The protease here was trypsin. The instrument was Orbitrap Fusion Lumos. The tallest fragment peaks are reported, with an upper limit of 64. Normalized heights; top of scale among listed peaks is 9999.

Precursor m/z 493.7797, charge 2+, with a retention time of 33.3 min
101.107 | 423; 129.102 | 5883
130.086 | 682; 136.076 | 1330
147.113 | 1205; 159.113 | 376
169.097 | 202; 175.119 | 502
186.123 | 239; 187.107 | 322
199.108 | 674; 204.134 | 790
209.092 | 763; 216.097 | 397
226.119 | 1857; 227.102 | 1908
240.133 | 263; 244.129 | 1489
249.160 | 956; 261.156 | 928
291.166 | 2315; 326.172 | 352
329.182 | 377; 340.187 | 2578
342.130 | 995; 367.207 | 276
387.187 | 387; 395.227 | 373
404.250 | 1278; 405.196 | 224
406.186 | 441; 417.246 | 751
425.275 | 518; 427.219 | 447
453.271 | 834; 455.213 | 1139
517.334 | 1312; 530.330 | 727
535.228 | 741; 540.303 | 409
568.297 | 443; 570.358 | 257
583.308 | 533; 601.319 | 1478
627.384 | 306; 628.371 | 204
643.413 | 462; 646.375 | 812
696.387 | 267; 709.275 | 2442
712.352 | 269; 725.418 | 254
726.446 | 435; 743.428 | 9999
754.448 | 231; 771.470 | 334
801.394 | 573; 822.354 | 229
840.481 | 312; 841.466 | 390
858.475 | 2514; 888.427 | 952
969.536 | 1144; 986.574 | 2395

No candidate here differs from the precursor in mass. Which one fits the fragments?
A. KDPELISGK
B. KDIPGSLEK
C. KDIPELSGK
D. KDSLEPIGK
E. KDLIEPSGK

KDPELISGK (A). b and y ions matched: 10 for A, 3 for B, 8 for C, 4 for D and 6 for E.

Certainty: secure, 99%
Fragment annotation:
- 101.11: a1
- 129.10: y1-18
- 130.09: y1-17
- 147.11: y1
- 186.12: y2-18
- 187.11: y2-17
- 204.13: y2
- 226.12: b2-18
- 227.10: b2-17
- 244.13: b2
- 291.17: y3
- 340.19: b6-17^2
- 342.13: internal-DPE
- 404.25: y4
- 453.27: internal-PELI
- 455.21: internal-DPEL
- 517.33: y5
- 540.30: internal-PELIS
- 583.31: b5
- 628.37: y6-18
- 646.38: y6
- 696.39: b6
- 725.42: y7-18
- 743.43: y7
Likely co-fragmented peptide: KSQILGVNK (2+, m/z 493.80): y2 261.16, y4 417.25, y5 530.33, b5 570.36, b6 627.38, y6 643.41, b7 726.45, y7 771.47